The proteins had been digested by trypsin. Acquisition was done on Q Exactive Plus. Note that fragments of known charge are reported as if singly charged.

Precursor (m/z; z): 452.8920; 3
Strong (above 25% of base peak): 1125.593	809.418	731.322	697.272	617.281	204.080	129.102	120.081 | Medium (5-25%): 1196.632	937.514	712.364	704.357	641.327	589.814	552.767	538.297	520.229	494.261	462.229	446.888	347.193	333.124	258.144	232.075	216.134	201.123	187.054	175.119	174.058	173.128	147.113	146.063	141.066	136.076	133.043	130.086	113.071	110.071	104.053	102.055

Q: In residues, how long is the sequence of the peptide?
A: The peptide has 12 residues.

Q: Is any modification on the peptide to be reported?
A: Yes. The peptide carries the following: carbamidomethylation on C1.

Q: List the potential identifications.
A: C(cam)ATSKPAFFAEK (confidence 0.99)

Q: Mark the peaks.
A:
m/z 102.055: imm. E
m/z 120.081: imm. F
m/z 129.102: y1-H2O+
m/z 130.086: y1-NH3+
m/z 133.043: a1+
m/z 147.113: y1+
m/z 204.080: a2+
m/z 216.134: internal-SK
m/z 232.075: b2+
m/z 258.144: y2-H2O+
m/z 333.124: b3+
m/z 347.193: y3+
m/z 446.888: p-H2O+++
m/z 494.261: y4+
m/z 589.814: y11-H2O++
m/z 641.327: y5+
m/z 712.364: y6+
m/z 809.418: y7+
m/z 937.514: y8+
m/z 1125.593: y10+
m/z 1196.632: y11+

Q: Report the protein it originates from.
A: Annexin A1 (ANXA1, P04083), residues 270 to 281.